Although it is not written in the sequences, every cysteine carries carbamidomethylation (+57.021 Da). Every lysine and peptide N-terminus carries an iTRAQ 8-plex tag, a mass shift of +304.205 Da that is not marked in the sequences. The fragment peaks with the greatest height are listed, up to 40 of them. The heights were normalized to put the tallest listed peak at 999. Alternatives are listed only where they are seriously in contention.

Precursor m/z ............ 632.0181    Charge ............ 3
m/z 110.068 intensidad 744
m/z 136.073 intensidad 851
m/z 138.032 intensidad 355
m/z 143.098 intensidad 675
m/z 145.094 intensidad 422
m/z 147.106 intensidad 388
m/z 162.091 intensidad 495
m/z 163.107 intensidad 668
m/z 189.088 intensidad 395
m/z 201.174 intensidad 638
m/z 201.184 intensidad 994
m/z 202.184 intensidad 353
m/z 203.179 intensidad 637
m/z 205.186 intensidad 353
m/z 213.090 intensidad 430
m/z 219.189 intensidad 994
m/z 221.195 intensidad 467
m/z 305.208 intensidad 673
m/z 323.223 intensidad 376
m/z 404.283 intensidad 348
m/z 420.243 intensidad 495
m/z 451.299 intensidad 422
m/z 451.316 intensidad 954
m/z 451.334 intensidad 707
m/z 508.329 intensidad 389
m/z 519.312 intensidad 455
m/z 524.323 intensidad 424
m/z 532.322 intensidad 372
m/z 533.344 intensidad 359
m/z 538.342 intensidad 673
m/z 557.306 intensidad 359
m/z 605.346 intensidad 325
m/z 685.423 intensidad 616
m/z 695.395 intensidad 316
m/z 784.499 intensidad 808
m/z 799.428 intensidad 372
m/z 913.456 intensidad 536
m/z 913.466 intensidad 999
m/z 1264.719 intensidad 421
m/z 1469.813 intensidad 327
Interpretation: HDLENPVVFSK via the M+1 peak
Confidence: 85%
Modified residues: only the fixed ones; Calculated monoisotopic mass: 1892.0617 Da; Explained intensity: 22%; Cleavages seen: 7 of 10; Stretches of unproven order: H1-D2, L3-E4, P6-V7
Fragment assignments: y1 451.32, y2 538.34, b2 557.31, y3 685.42, y4 784.50, b4 799.43, b5 913.47

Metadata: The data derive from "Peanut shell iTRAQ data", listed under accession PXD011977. Sample organism: Arachis hypogaea. Sample details: run type: fraction series; material: shell; extract: high-pH reversed-phase peptide fraction; itraq channels: mixed treatment conditions. The peptides come from proteins digested with trypsin. The instrument was TripleTOF 5600.